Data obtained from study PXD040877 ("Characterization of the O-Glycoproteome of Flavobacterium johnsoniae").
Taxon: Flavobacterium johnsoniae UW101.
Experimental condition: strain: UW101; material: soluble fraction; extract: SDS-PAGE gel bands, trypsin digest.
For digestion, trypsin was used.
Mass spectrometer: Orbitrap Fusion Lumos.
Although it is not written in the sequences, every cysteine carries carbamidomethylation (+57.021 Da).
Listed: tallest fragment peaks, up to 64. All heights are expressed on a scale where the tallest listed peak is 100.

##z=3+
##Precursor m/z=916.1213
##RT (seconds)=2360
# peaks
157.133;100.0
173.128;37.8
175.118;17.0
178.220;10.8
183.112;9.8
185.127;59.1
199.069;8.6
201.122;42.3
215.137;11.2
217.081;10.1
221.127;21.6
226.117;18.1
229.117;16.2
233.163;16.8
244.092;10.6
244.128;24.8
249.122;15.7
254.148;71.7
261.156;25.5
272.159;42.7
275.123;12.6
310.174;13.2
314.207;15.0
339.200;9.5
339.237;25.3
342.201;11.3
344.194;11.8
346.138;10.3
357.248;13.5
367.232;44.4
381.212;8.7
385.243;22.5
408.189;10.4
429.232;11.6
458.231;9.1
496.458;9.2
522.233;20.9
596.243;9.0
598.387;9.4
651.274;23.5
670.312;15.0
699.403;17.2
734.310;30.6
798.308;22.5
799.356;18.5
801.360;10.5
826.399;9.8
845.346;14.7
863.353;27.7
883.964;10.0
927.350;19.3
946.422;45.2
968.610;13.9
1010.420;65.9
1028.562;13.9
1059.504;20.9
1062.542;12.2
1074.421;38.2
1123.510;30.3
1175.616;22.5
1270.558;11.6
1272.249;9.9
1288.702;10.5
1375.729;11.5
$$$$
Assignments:
y2 261.156
y3 408.189
y4 522.233
y5 651.274
y6 798.308
y7 927.350
y8 1074.421
b2 185.127
b3 272.159
b4 385.243
b9 968.610
y2-17 244.128
y3-64 344.194
y4-64 458.231
y6-64 734.310
y7-64 863.353
y8-64 1010.420
y9-64 1123.510
b3-18 254.148
b4-18 367.232
a2 157.133
a4 357.248
internal LSL 314.207
internal LID 342.201
internal SLID 429.232
Putative peptide: ALSLIDKKVDLDTFLFEM[+15.9949]ENM[+15.9949]NK
Match confidence: almost certain
Competing matches: n/a
Molecular formula: C121H196N28O40S2 | Monoisotopic mass: 2745.3605 Da | Error: -6.7 ppm | Cleavages seen: 11 of 22 | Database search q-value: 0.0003 | Protein's organism: Flavobacterium johnsoniae | Residues the ladder does not order: A1-L2, I5-V9, D10-L15, N22-K23